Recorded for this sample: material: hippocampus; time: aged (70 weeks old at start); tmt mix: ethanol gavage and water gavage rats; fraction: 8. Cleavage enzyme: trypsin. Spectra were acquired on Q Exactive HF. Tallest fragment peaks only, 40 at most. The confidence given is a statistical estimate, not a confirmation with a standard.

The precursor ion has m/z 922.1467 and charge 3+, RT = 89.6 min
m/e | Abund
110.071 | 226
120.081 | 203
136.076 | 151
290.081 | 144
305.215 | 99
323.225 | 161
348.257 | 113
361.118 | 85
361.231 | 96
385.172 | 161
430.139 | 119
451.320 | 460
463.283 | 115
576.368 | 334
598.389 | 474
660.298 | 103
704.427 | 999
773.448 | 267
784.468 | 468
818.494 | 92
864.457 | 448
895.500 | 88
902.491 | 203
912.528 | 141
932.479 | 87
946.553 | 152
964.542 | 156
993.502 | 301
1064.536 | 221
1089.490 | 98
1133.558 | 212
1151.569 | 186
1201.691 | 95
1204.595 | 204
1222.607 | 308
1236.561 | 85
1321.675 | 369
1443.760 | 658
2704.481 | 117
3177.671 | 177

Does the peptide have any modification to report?
Yes, this peptide carries a TMTpro tag on the N-terminus, carbamidomethylation on C5 and a TMTpro tag on K19.

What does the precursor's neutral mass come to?
That works out to 2763.418 Da: (m/z − 1.00728) × 3.

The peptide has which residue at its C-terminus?
K, lysine.

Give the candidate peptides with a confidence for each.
{"[+304.2071]-GTLQC[+57.0215]EASAVPSAEFQWFK[+304.2071]": "firm, 99%"}

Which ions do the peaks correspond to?
* 120.081 = imm. F
* 290.081 = int(C[+57.0215]E)
* 305.215 = whole tag
* 361.118 = int(C[+57.0215]EA)
* 385.172 = int(PSAE)
* 451.320 = y1
* 463.283 = b2
* 576.368 = b3
* 598.389 = y2
* 660.298 = int(PSAEFQ)
* 704.427 = b4
* 784.468 = y3
* 864.457 = b5
* 895.500 = y4-NH3
* 912.528 = y4
* 993.502 = b6
* 1064.536 = b7
* 1133.558 = b8-H2O
* 1151.569 = b8
* 1204.595 = b9-H2O
* 1222.607 = b9
* 1321.675 = b10
* 1443.760 = y9

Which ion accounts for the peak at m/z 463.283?
At m/z 463.283 the ion is b2, which denotes the first 2 residues (GT), charge 1+.

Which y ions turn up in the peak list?
y1, y2, y3, y4 and y9.

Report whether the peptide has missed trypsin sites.
Missed sites: 0.